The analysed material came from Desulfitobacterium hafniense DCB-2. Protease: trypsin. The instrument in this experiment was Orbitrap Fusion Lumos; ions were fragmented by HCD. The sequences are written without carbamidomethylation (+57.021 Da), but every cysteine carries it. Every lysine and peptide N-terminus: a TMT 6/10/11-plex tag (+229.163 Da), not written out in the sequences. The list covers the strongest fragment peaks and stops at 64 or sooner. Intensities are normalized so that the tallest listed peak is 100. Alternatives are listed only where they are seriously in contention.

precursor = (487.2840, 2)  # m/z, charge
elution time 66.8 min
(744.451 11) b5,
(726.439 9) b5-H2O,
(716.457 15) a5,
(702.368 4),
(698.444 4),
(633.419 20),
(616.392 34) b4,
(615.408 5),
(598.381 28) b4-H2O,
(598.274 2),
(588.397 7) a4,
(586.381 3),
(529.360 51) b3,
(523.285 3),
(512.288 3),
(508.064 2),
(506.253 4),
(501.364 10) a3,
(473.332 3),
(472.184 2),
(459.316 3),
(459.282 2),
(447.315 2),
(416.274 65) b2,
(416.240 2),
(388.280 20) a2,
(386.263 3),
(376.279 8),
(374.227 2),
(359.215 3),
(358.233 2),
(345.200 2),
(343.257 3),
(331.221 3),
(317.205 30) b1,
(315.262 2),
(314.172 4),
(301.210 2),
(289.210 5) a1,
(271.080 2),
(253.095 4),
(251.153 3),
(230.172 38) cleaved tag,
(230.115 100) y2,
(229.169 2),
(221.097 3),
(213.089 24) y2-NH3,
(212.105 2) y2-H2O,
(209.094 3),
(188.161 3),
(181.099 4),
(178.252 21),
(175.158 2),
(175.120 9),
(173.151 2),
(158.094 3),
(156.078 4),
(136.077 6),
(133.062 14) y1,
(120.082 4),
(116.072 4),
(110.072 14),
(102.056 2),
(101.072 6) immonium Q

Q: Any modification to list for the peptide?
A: No modification to report.

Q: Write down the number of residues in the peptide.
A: Length: 7 residues.

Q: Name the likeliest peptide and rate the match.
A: SVLSQPN
Posterior probability: 0.98

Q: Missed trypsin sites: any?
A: Count: 0.